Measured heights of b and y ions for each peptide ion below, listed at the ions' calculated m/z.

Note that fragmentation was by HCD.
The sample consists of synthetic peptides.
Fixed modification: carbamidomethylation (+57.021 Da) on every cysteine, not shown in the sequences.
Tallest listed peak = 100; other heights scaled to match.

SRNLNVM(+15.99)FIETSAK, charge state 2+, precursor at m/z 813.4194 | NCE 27
147.113 <50> "y1"
305.182 <50> "y3"
406.230 <100> "y4"
535.272 <50> "y5"
795.425 <50> "y7"
1091.567 <50> "b9"
1220.609 <100> "b10"
1479.726 <50> "b13"

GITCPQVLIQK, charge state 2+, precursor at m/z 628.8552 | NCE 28
147.113 <5> "y1"
171.113 <13> "b2"
272.160 <9> "b3"
275.171 <6> "y2"
388.255 <7> "y3"
413.263 <17> "y7^2"
432.191 <3> "b4"
493.279 <14> "y8^2"
501.340 <10> "y4"
543.802 <5> "y9^2"
600.408 <5> "y5"
728.466 <2> "y6"
756.371 <2> "b7"
825.519 <100> "y7"
869.455 <2> "b8"
982.539 <3> "b9"
985.550 <19> "y8"
1086.598 <20> "y9"

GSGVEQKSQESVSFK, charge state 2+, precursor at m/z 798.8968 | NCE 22
147.113 <16> "y1"
294.181 <32> "y2"
301.151 <13> "b4"
381.213 <80> "y3"
430.193 <28> "b5"
558.252 <28> "b6"
559.260 <9> "b11^2"
567.314 <35> "y5"
648.825 <34> "y11^2"
686.347 <51> "b7"
696.356 <10> "y6"
726.870 <38> "y13^2"
824.415 <14> "y7"
911.447 <100> "y8"
1030.480 <30> "b10"
1039.542 <35> "y9"
1167.600 <37> "y10"
1216.580 <35> "b12"
1296.643 <31> "y11"

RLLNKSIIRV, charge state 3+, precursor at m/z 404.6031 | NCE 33
118.086 <4> "y1"
270.192 <31> "b2"
274.187 <6> "y2"
313.211 <1> "b5^2"
356.727 <12> "b6^2"
358.245 <2> "y6^2"
383.277 <49> "b3"
387.271 <47> "y3"
413.269 <1> "b7^2"
497.319 <45> "b4"
500.355 <58> "y4"
587.388 <100> "y5"
625.414 <18> "b5"
712.446 <2> "b6"
715.482 <6> "y6"
829.525 <2> "y7"

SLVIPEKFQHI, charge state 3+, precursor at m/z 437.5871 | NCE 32
132.102 <9> "y1"
201.123 <33> "b2"
269.161 <24> "y2"
300.192 <5> "b3"
336.695 <2> "y5^2"
397.219 <5> "y3"
401.216 <3> "y6^2"
449.743 <100> "y7^2"
506.285 <8> "y8^2"
544.288 <14> "y4"
672.383 <25> "y5"
801.425 <18> "y6"
898.478 <57> "y7"

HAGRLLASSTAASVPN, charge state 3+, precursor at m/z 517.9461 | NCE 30
133.061 <14> "y1"
209.103 <3> "b2"
230.114 <100> "y2"
447.251 <3> "b9^2"
497.775 <16> "b10^2"
533.294 <30> "b11^2"
568.812 <26> "b12^2"
612.328 <19> "b13^2"
648.394 <2> "b6"
661.862 <3> "b14^2"
719.431 <2> "b7"
994.543 <2> "b10"
1223.649 <1> "b13"